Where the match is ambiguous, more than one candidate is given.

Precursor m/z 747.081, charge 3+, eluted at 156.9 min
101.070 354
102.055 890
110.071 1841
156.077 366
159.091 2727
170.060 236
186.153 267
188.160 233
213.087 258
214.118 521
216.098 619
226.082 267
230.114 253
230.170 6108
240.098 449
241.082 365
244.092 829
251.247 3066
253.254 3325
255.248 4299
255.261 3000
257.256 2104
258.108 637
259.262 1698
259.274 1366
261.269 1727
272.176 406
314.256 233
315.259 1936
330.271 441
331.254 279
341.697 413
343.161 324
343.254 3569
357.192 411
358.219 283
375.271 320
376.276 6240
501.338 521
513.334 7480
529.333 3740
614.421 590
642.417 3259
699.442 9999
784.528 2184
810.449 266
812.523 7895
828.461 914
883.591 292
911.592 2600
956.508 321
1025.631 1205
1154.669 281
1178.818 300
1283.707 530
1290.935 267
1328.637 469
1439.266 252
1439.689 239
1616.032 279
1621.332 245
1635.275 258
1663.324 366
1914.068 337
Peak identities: imm. Q at 101.070, imm. E at 102.055, imm. H at 110.071, imm. W at 159.091, int VN at 214.118, int NE-CO at 216.098, int NE-H2O at 226.082, int EQ-CO at 230.114, intact tag at 230.170, int EQ-H2O at 240.098, int NE at 244.092, int EQ at 258.108, a1 at 315.259, y3-NH3++ at 341.697, int VNE at 343.161, b1 at 343.254, int WLG at 357.192, y1 at 376.276, a2 at 501.338, y2 at 513.334, b2 at 529.333, a3 at 614.421, b3 at 642.417, b4 at 699.442, a5 at 784.528, y4-H2O at 810.449, b5 at 812.523, y4 at 828.461, a6 at 883.591, b6 at 911.592, y5 at 956.508, b7 at 1025.631, b8 at 1154.669, b9 at 1283.707, y8 at 1328.637
Best candidate: [TMT6plex]-IWLGLVNEEQEWHK[TMT6plex]
Estimated confidence: 99%
Runners-up: -
Modifications: a TMT 6/10/11-plex tag on the N-terminus and a TMT 6/10/11-plex tag on K14 | Formula: C99[13C]8H161N23[15N]2O27 | Calculated mass: 2238.2203 Da | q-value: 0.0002 | Neutral mass: 2238.221 Da

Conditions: The sample derives from Mytilus galloprovincialis. Recorded for this sample: material: oocytes; multiplexed conditions: seawater control, DMSO 1.5 M, ethylene glycol 1.5 M, each cryoprotectant with flash freezing or monitored slow freezing; fraction: 6. Protease: trypsin. Run on LTQ Orbitrap Elite.